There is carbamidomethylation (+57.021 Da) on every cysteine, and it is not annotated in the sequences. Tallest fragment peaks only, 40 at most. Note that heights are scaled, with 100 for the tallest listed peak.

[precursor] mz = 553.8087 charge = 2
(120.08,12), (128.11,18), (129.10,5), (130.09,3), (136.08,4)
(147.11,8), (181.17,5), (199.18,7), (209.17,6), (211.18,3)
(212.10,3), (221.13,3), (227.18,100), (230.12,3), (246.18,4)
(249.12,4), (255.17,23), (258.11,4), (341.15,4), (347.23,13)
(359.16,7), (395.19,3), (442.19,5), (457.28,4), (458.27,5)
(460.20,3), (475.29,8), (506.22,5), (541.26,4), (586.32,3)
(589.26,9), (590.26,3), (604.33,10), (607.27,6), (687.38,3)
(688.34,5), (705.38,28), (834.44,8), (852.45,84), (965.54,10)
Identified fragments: 120.08 is immonium F, 129.10 is y1-H2O, 130.09 is y1-NH3, 147.11 is y1, 212.10 is int QT-H2O, 221.13 is int FT-CO, 227.18 is a2, 230.12 is int QT, 246.18 is y2, 249.12 is int FT, 255.17 is b2, 258.11 is int EQ, 341.15 is int TEQ-H2O, 347.23 is y3, 359.16 is int TEQ, 457.28 is y4-H2O, 458.27 is y4-NH3, 460.20 is int TEQT, 475.29 is y4, 506.22 is int FTEQ, 586.32 is y5-H2O, 604.33 is y5, 687.38 is y6-H2O, 705.38 is y6, 834.44 is y7-H2O, 852.45 is y7, 965.54 is y8
Rank 1: (ac)-VIFTEQTVK
Probability correct: 85%
Not ruled out: another sequence or form [15%]
Backbone bonds with an ion: 8 of 8; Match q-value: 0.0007; Neutral mass: 1105.603 Da; Stretches of unproven order: none

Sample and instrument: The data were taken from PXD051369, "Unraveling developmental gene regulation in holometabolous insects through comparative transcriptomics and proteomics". Taxon: Bombyx mori. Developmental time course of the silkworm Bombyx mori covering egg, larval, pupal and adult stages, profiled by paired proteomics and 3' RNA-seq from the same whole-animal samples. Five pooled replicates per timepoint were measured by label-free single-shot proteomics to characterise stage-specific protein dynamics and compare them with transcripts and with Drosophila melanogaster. Sample details: material: whole animal; time: pupa, day 3 post-pupation; stage: pupa. The peptides result from digestion with trypsin. The spectra come from Orbitrap Exploris 480, and fragmentation was by HCD.